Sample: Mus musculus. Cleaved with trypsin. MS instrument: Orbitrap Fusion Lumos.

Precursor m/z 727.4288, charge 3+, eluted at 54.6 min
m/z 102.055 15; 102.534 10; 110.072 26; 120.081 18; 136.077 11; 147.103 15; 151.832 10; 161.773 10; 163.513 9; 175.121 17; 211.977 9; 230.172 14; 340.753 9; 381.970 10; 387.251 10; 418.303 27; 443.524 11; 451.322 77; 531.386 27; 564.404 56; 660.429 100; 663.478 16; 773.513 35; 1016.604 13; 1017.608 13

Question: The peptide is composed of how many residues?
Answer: Peptide length = 14 residues.

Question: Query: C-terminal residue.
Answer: Lysine, written K.

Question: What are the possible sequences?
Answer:
1) [TMTpro]-ILELQDTGDLDVLK[TMTpro] - 99%

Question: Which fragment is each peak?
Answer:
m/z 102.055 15 imm(E); 102.534 10 ?; 110.072 26 ?; 120.081 18 ?; 136.077 11 ?; 147.103 15 ?; 151.832 10 ?; 161.773 10 ?; 163.513 9 ?; 175.121 17 ?; 211.977 9 ?; 230.172 14 ?; 340.753 9 ?; 381.970 10 ?; 387.251 10 ?; 418.303 27 b1; 443.524 11 ?; 451.322 77 y1; 531.386 27 b2; 564.404 56 y2; 660.429 100 b3; 663.478 16 y3; 773.513 35 b4; 1016.604 13 b6; 1017.608 13 b6 iso1